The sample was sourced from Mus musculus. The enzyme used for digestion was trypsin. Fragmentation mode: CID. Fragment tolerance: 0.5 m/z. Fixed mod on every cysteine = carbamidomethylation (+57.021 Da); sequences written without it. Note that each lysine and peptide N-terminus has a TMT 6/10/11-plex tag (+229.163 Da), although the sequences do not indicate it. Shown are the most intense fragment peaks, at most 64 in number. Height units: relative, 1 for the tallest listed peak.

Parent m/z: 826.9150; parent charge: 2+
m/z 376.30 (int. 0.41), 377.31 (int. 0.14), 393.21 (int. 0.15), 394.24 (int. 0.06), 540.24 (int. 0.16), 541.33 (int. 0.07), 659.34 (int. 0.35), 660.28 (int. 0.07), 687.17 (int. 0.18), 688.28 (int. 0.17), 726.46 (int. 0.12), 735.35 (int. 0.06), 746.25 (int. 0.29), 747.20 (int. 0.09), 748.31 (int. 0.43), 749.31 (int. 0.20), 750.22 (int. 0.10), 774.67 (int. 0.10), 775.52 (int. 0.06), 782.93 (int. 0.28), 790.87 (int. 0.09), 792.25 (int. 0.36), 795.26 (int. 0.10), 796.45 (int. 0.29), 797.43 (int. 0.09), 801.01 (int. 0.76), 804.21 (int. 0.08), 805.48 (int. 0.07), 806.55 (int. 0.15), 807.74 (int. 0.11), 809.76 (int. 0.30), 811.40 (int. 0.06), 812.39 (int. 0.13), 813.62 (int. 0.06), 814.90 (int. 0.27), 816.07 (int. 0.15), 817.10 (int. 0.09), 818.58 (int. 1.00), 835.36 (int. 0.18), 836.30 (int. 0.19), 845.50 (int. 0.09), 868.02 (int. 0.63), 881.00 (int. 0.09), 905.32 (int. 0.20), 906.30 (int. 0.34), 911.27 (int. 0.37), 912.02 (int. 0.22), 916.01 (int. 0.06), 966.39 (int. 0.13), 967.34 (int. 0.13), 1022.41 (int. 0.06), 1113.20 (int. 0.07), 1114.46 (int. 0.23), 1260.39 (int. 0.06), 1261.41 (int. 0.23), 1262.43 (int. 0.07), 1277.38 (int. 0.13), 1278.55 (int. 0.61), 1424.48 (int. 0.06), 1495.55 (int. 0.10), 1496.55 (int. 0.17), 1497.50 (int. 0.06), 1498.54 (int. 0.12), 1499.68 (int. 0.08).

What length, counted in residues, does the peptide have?
Its length is 9 residues.

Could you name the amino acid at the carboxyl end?
Lysine, written K.

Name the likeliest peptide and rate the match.
YFFMSPCDK (0.99)

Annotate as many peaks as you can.
376.30 is y1; 377.31 is y1 iso1; 393.21 is b1; 540.24 is b2; 541.33 is b2 iso1; 659.34 is a3; 687.17 is b3; 748.31 is y4; 749.31 is y4 iso1; 835.36 is y5; 905.32 is b5; 966.39 is y6; 1277.38 is b8

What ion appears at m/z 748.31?
The ion observed at m/z 748.31 is y4. It represents the last 4 residues (PCDK), charge 1+.

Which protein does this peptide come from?
Mucolipin-1 (Mcoln1, Q99J21), residues 47 to 55.

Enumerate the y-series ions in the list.
y1, y4, y5 and y6.